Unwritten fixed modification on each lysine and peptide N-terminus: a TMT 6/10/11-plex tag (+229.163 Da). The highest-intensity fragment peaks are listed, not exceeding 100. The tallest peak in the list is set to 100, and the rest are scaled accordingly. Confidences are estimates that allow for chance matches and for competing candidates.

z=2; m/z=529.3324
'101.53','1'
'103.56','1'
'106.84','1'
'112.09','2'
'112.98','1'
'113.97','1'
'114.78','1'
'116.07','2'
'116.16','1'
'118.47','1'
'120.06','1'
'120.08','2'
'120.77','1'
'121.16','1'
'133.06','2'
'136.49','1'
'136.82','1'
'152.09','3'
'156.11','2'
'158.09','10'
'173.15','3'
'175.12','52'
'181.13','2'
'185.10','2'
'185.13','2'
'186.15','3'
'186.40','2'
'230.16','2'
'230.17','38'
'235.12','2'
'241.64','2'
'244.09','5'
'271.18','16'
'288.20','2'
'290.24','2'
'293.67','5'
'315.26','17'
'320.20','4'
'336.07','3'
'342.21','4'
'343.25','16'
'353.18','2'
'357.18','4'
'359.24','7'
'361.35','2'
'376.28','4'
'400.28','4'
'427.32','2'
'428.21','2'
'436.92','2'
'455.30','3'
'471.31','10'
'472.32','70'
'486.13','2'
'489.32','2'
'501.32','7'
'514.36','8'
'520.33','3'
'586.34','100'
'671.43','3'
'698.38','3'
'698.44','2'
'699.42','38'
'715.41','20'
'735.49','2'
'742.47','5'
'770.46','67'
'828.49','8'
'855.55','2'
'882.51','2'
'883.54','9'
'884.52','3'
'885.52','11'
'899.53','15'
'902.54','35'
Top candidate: IQDLAIR
Probability: 99%
Next best: n/a
PTMs: only the fixed ones | Elemental formula: C44[13C]4H85N12[15N]O13 | Explained intensity: 75% | Backbone bonds with an ion: 6 of 6
Ions assigned:
112.09 Imm-R-NH3
158.09 y(1)-NH3
175.12 y(1)
185.13 int LA
230.17 intact tag
244.09 int QD
271.18 y(2)-NH3
288.20 y(2)
315.26 a(1)
342.21 y(3)-NH3
343.25 b(1)
357.18 int QDL
359.24 y(3)
428.21 int QDLA
455.30 y(4)-NH3
471.31 b(2)
472.32 y(4)
520.33 precursor-H2O 2+
586.34 b(3)
671.43 a(4)
698.38 y(6)-NH3
699.42 b(4)
715.41 y(6)
742.47 a(5)
770.46 b(5)
855.55 a(6)
883.54 b(6)

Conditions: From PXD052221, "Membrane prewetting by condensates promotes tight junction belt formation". The sample was obtained from Canis lupus familiaris. Protein digestion was performed with trypsin. Which instrument? Orbitrap Fusion Lumos.